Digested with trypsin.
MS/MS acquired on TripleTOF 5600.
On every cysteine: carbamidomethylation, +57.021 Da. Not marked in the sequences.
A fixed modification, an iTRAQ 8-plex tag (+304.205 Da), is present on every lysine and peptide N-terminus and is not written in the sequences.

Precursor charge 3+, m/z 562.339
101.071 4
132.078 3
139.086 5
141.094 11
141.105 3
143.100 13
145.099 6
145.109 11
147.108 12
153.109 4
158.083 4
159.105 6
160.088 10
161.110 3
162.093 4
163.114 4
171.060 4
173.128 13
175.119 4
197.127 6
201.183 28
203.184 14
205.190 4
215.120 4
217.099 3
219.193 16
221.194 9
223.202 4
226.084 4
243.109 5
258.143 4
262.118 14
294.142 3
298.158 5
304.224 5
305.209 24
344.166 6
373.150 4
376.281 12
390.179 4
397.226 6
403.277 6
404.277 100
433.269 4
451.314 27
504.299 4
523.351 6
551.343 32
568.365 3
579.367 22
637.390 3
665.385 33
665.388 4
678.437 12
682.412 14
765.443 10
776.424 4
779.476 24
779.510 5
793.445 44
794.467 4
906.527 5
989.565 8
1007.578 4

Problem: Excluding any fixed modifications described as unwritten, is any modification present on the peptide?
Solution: No, none.

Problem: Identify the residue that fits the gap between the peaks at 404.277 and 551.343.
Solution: The gap equals 147.066 and corresponds to phenylalanine (F), which has a residue mass of 147.068.

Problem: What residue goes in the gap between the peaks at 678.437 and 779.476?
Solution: Peak-to-peak difference 101.039; matches threonine (T), residue mass 101.048.

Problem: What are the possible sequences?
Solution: VFNQITVQK (0.99)

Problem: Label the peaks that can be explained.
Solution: 101.071 immonium Q, 243.109 internal NQ, 262.118 internal FN, 305.209 tag ion, 376.281 a1, 404.277 b1, 451.314 y1, 523.351 a2, 551.343 b2, 579.367 y2, 637.390 a3, 665.388 b3, 678.437 y3, 776.424 b4-NH3, 779.476 y4, 793.445 b4, 906.527 b5, 989.565 b6-H2O, 1007.578 b6

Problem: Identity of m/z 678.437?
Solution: Identity of m/z 678.437: y3 - the last 3 residues (VQK), charge 1+.